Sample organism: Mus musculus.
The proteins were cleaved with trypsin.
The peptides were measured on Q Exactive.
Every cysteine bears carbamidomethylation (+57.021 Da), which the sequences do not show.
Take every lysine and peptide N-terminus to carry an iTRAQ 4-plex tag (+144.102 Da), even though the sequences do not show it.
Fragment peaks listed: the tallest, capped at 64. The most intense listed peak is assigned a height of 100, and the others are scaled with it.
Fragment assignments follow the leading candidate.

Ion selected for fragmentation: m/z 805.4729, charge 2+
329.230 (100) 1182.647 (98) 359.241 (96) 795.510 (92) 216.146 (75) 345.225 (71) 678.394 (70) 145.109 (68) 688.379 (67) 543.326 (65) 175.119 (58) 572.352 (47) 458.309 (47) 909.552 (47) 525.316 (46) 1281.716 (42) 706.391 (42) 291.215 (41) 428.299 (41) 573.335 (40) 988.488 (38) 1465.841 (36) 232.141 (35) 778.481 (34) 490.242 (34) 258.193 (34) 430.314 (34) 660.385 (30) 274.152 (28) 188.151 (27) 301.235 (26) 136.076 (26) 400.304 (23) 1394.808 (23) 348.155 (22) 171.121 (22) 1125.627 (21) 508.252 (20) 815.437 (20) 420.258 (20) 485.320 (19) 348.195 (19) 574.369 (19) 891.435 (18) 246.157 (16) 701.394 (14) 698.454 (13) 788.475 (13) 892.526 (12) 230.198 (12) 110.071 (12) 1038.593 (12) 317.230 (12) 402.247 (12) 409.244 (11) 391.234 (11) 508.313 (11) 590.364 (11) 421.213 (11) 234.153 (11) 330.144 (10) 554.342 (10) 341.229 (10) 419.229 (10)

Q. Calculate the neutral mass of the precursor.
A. From (m/z − 1.00728) × 2 we get 1608.931 Da.

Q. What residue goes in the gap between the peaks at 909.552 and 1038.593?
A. For a gap of 129.041, the match is glutamate (E), with residue mass 129.043.

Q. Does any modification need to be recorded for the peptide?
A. None to report.

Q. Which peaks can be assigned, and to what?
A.
y1 +R 175.12
y6 698.45
y7 +P 795.51
y8 +N 909.55
y9 +E 1038.59
y10 +S 1125.63
y11 +G 1182.65
y12 +V 1281.72
y13 +L 1394.81
b1 +A 216.15
b2 +L 329.23
b3 +V 428.30
b4 +G 485.32
b5 +S 572.35
b6 +E 701.39
b7 +N 815.44
y7-NH3 778.48
y8-NH3 892.53
b5-H2O 554.34
a1 188.15
a2 301.24
a3 400.30
int PPLT 409.24
int PPLTV 508.31
tag ion 145.11

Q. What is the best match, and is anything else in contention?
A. ALVGSENPPLTVIR (very high)

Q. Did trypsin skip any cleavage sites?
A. Missed cleavages: none.

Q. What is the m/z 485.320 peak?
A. That peak, m/z 485.320, is b4: the first 4 residues (ALVG), charge 1+.